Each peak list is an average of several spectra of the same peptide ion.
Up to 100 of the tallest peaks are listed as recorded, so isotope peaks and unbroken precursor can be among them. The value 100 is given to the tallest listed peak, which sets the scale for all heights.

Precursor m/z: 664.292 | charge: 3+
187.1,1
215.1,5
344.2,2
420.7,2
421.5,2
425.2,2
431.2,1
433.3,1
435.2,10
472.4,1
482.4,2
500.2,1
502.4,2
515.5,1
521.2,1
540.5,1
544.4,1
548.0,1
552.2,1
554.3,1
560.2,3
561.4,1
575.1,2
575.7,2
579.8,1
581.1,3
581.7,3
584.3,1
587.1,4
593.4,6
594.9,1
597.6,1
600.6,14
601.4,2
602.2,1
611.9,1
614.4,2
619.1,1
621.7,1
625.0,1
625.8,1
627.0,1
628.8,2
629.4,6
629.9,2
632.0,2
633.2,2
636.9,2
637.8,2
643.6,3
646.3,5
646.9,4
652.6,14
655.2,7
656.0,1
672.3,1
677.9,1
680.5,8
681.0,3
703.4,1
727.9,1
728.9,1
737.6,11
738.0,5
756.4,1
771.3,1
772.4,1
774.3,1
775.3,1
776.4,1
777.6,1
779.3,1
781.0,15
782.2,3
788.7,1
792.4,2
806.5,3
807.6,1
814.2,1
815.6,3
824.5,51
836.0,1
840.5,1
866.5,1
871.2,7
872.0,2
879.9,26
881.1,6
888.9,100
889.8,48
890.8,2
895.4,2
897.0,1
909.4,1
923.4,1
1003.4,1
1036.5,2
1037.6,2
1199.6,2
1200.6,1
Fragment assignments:
425.2 y3
420.7 y6²⁺
502.4 y7²⁺
600.6 y9²⁺
680.5 y10²⁺
737.6 y11²⁺
781.0 y12²⁺
824.5 y13²⁺
888.9 y14²⁺
215.1 b2
879.9 y14-H2O²⁺
Suggested sequence: TLESSNC[+57.0215]PVYHYDYSR 99%
Chemical formula: C86H123N23O30S; Calculated monoisotopic mass: 1989.8527 Da; Share of listed intensity explained: 51%; Cleavages seen: 9 of 15; Protein's organism: Schizosaccharomyces pombe

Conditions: Source organism: Schizosaccharomyces pombe. MS/MS fragmentation: CID. Fragment masses are of low resolution, good to about 0.5 m/z.